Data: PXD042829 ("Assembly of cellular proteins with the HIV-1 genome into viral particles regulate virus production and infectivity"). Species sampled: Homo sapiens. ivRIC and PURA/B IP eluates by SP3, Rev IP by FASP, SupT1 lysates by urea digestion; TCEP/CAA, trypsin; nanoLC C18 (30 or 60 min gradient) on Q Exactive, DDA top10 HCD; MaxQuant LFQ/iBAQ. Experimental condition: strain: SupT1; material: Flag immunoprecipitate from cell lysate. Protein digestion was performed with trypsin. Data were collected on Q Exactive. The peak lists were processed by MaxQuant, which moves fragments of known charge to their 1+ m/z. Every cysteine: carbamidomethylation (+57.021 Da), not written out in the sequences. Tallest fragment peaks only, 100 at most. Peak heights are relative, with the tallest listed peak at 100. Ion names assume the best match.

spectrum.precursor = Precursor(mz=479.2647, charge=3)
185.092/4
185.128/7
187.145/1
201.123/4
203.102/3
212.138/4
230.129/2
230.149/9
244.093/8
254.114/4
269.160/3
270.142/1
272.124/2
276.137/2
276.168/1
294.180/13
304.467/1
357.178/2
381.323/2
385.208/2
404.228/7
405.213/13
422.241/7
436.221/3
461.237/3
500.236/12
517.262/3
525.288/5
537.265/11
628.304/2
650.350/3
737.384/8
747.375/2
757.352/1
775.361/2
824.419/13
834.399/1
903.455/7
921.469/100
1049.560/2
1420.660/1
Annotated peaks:
  185.092 PS internal
  185.128 b2
  201.123 SL internal
  203.102 TT internal
  212.138 TK-H2O internal
  230.149 TK internal
  244.093 DQ internal
  254.114 PSS-H2O internal
  272.124 PSS internal
  276.137 QF internal
  276.168 y2-H2O
  294.180 y2
  357.178 LDQ internal
  385.208 b8-NH3++
  404.228 y3-H2O
  405.213 y3-NH3
  422.241 y3
  461.237 y8++
  500.236 PSSLD internal
  525.288 y9++
  537.265 y4
  650.350 y5
  737.384 y6
  824.419 y7
  903.455 y8-H2O
  921.469 y8
  1049.560 y9
Call: ALTTKPSSLDQFK
Probability: 0.99
PTMs: none
Monoisotopic mass: 1434.7718 Da
Mass error: +0.3 ppm
Cleavages seen: 9 of 12
Protein match: Engulfment and cell motility protein 1 (ELMO1, Q92556)
Location: 491-503
Measured neutral mass: 1434.772 Da
Residues whose order the peaks leave open: A1-L2, F12-K13